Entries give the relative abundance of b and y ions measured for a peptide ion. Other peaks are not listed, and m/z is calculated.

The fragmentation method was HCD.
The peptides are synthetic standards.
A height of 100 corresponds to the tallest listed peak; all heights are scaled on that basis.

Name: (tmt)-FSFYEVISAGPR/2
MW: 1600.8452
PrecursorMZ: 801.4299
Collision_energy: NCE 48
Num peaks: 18
175.119 52 y1
272.172 33 y2
329.193 40 y3
377.239 97 b1
400.230 33 y4
464.271 97 b2
487.262 26 y5
600.346 11 y6
611.339 90 b3
699.415 22 y7
774.402 58 b4
828.457 7 y8
903.445 100 b5
991.521 7 y9
1002.513 16 b6
1138.589 4 y10
1225.621 7 y11
1427.741 1 b11

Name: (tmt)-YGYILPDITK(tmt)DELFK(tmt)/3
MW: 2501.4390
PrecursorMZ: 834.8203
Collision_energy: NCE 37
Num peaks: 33
376.276 53 y1
393.234 53 b1
450.255 40 b2
523.344 41 y2
613.318 100 b3
619.381 17 y6^2
636.428 30 y3
669.905 22 y7^2
765.471 52 y4
783.961 5 y9^2
811.982 12 b10^2
832.487 91 y10^2
839.486 86 b5
869.495 37 b11^2
880.498 28 y5
889.029 34 y11^2
934.016 20 b12^2
936.539 2 b6
945.571 15 y12^2
990.558 12 b13^2
1027.103 5 y13^2
1051.566 41 b7
1055.614 16 y14^2
1064.093 7 b14^2
1164.650 15 b8
1237.756 6 y6
1265.698 3 b9
1338.803 8 y7
1451.887 3 y8
1566.914 2 y9
1622.956 3 b10
1663.967 19 y10
1777.051 3 y11

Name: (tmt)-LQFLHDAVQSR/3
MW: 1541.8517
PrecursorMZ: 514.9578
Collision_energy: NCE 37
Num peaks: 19
175.119 14 y1
262.151 4 y2
343.254 15 b1
390.210 12 y3
406.704 41 y7^2
434.766 14 b5^2
471.313 88 b2
489.278 18 y4
492.279 42 b6^2
527.798 17 b7^2
560.315 69 y5
577.332 3 b8^2
618.381 100 b3
675.342 100 y6
684.877 1 b10^2
731.465 61 b4
812.401 39 y7
925.485 5 y8
1072.553 1 y9

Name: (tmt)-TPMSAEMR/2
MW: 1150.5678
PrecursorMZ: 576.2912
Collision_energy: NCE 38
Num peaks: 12
175.119 47 y1
306.159 100 y2
331.218 62 b1
506.239 5 y4
559.311 12 b3
593.271 8 y5
646.343 19 b4
717.380 24 b5
724.312 7 y6
821.364 86 y7
846.423 54 b6
977.463 8 b7

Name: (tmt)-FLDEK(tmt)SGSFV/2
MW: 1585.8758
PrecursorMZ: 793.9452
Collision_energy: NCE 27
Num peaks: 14
265.155 3 y2
377.239 40 b1
490.323 21 b2
546.329 28 b5^2
589.845 20 b6^2
605.350 96 b3
618.355 20 b7^2
661.871 63 b8^2
734.392 16 b4
735.406 100 b9^2
853.498 16 y6
982.541 54 y7
1097.568 13 y8
1210.652 14 y9

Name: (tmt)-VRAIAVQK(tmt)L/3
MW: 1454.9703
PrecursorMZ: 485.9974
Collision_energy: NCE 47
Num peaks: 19
132.102 21 y1
243.174 100 b2^2
278.692 38 b3^2
329.239 52 b1
335.234 33 b4^2
370.753 42 b5^2
420.287 17 b6^2
484.316 23 b7^2
485.340 27 b2
486.326 35 y7^2
489.360 85 y2
556.377 23 b3
617.418 50 y3
669.461 21 b4
716.487 21 y4
740.498 56 b5
787.524 19 y5
839.566 23 b6
967.625 15 b7